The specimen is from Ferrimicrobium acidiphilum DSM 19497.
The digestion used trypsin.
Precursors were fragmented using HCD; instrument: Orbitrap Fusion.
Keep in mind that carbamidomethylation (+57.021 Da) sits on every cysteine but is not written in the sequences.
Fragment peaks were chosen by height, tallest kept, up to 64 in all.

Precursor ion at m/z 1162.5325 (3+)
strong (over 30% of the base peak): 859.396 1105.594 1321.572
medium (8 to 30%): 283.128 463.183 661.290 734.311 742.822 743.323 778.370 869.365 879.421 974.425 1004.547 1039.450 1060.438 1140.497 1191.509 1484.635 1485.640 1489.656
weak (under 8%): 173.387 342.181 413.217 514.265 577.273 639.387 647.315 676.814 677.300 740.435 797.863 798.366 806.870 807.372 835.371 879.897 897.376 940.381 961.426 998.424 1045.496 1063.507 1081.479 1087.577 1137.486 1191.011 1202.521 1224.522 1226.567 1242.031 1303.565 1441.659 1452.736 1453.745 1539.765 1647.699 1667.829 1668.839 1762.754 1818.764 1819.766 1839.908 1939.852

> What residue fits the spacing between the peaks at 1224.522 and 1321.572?
The difference is 97.050, which corresponds to proline (P), residue mass 97.053.

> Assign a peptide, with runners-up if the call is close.
* LLPPFATTYTPSYSGAGGGYYPSYDPN(+0.98)GHAVTY (fairly high, 95%)

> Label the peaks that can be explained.
ion	m/z
y2	283.128
y6	647.315
y8	859.396
y9	974.425
y10	1137.486
y11	1224.522
y12	1321.572
y12^2	661.290
y13	1484.635
y13^2	742.822
y14	1647.699
y17	1818.764
y23^2	1191.011
b6	639.387
b7	740.435
b9	1004.547
b10	1105.594
b13	1452.736
b14	1539.765
b16	1667.829
y12-18	1303.565
y13-17^2	734.311
b10-18	1087.577
internal-PPF	342.181
internal-PPFA	413.217
internal-PSYD	463.183
internal-PPFAT	514.265
internal-PN(+0.98)GHAV	577.273
y13^2 13C	743.323
y23^2 13C	1191.509
b13 13C	1453.745
y13 13C	1485.640
b16 13C	1668.839
y17 13C	1819.766

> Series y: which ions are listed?
y2, y6, y8, y9, y10, y11, y12, y13, y14, y17 and y23.

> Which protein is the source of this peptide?
cytochrome-c oxidase (ctaC2, A0A0D8FR91), residues 273 to 305.

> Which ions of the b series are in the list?
b6, b7, b9, b10, b13, b14 and b16.

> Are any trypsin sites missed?
The peptide contains none.